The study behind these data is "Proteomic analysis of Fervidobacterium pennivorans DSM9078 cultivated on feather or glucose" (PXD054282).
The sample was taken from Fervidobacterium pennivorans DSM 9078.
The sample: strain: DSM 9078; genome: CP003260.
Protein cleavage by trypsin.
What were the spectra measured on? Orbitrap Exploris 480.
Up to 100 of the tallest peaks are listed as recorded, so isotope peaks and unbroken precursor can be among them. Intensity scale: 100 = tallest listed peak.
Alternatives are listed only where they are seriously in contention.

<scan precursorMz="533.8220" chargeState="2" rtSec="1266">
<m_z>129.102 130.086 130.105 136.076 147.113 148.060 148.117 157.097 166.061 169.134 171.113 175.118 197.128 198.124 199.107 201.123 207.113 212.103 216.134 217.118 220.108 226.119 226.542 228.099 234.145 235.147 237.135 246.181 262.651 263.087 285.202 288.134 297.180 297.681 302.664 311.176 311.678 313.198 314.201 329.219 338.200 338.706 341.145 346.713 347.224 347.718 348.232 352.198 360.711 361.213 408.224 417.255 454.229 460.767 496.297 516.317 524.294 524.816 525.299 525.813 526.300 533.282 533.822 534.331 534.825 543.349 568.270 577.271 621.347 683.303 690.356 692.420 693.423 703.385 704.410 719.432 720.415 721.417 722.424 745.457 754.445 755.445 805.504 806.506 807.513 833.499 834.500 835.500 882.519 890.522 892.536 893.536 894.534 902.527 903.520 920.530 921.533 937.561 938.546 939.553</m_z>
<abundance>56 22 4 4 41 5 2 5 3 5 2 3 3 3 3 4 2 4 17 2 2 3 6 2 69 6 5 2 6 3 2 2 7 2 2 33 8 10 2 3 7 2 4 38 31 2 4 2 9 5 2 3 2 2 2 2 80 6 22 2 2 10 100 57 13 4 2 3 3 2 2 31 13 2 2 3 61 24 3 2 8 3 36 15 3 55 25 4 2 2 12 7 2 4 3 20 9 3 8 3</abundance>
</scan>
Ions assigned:
a2 129.102
y1-17 130.086
a2 isotope 130.105
y1 147.113
y1 isotope 148.117
b2 157.097
int PV-28 169.134
int PV 197.128
int LS 201.123
int PN 212.103
y2-18 216.134
y2-17 217.118
y2 234.145
y2 isotope 235.147
b5(2+) 262.651
a3 285.202
b6-17(2+) 302.664
b6(2+) 311.176
b6(2+) isotope 311.678
b3 313.198
b3 isotope 314.201
y3-18 329.219
b7-17(2+) 352.198
b7(2+) 360.711
b7(2+) isotope 361.213
int PNPV 408.224
b8(2+) 417.255
b9(2+) 460.767
a5 496.297
b5 524.294
p-18(2+) 524.816
b5 isotope 525.299
b5 2nd isotope 526.300
p(2+) 533.822
y5 543.349
b6 621.347
a7 692.420
a7 isotope 693.423
b7-17 703.385
b7 720.415
b7 isotope 721.417
b7 2nd isotope 722.424
y7 754.445
y7 isotope 755.445
a8 805.504
a8 isotope 806.506
a8 2nd isotope 807.513
b8 833.499
b8 isotope 834.500
b8 2nd isotope 835.500
y8-18 892.536
y8-18 isotope 893.536
y8-18 2nd isotope 894.534
b9-18 902.527
b9 920.530
b9 isotope 921.533
ID: GVRPNPVLSK (99%)
PTMs: none
Monoisotopic mass: 1065.6295 Da
Share of listed intensity explained: 77%
Species: Fervidobacterium pennivorans
Specificity: one end was not made by the enzyme
Residues the ladder does not order: G1-V2, P4-N5